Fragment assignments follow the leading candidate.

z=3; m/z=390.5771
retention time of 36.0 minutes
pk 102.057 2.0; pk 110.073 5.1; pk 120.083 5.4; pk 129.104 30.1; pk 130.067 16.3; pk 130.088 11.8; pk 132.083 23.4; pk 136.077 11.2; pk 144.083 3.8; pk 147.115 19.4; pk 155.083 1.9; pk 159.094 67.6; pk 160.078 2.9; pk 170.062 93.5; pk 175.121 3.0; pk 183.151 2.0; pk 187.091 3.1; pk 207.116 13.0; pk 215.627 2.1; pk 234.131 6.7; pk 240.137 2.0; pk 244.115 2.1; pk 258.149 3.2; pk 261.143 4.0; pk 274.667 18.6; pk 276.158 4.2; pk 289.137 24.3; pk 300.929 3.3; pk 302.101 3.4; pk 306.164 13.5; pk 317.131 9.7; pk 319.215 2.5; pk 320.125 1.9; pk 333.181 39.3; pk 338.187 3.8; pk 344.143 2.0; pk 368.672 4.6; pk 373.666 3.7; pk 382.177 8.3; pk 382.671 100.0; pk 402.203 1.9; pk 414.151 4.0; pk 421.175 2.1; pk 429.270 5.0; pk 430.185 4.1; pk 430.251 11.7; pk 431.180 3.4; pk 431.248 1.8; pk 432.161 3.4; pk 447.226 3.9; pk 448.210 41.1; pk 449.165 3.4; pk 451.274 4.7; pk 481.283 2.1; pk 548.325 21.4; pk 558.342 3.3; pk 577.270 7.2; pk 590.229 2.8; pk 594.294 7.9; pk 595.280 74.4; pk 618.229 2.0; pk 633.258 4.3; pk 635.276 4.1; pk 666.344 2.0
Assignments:
y1	175.12
y4 2+	215.63
y5	558.34
y8 2+	429.27
b5-H2O	481.28
Matches:
- QALSVLKPTGR	0.60
Measured neutral mass: 1168.709 Da

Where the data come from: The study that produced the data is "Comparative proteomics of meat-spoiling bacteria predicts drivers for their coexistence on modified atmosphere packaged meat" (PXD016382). The sample: material: bacterial cells; medium: meat simulation medium; time: exponential growth phase. Proteins were cut into peptides with trypsin. Instrument: Q Exactive HF-X (fragmentation by HCD).